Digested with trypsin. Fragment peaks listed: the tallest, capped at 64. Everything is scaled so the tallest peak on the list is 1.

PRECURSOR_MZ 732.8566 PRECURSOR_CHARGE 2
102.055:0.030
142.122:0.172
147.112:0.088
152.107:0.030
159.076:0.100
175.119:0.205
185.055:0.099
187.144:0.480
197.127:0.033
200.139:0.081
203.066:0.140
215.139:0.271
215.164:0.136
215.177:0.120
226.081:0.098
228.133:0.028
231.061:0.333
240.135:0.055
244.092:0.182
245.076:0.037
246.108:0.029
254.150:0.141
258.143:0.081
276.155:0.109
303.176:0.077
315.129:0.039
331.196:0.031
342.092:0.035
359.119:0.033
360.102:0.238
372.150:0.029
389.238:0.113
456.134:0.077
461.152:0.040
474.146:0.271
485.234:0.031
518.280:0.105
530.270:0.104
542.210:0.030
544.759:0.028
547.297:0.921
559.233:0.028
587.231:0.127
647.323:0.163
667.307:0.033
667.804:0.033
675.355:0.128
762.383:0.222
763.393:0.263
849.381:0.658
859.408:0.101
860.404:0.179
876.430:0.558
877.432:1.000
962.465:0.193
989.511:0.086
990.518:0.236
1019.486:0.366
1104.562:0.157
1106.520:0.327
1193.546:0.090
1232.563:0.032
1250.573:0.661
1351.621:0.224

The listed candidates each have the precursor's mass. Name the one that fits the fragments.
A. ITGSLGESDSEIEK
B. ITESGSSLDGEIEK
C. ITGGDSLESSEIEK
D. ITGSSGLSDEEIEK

Answer: D
Matches among the b and y ions: 10 for A, 7 for B, 9 for C and 13 for D.

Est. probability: 0.99
Peaks accounted for: 102.06: imm. E, 147.11: y_1, 187.14: a_2, 197.13: b_2-H2O, 215.14: b_2, 246.11: int(TGS), 254.15: b_3-H2O, 258.14: y_2-H2O, 276.16: y_2, 389.24: y_3, 461.15: int(SDEE), 485.23: b_6-H2O, 518.28: y_4, 544.76: y_10-H2O²⁺, 647.32: y_5, 667.31: y_13-H2O²⁺, 667.80: y_13-NH3²⁺, 849.38: y_7, 962.47: y_8, 1019.49: y_9, 1106.52: y_10, 1193.55: y_11, 1232.56: y_12-H2O, 1250.57: y_12, 1351.62: y_13
Likely co-fragmented peptide: DDENINSQPFQR (2+, m/z 731.83): 175.12: y_1, 231.06: b_2, 303.18: y_2, 360.10: b_3, 474.15: b_4, 547.30: y_4, 587.23: b_5, 675.36: y_5, 762.38: y_6, 876.43: y_7, 989.51: y_8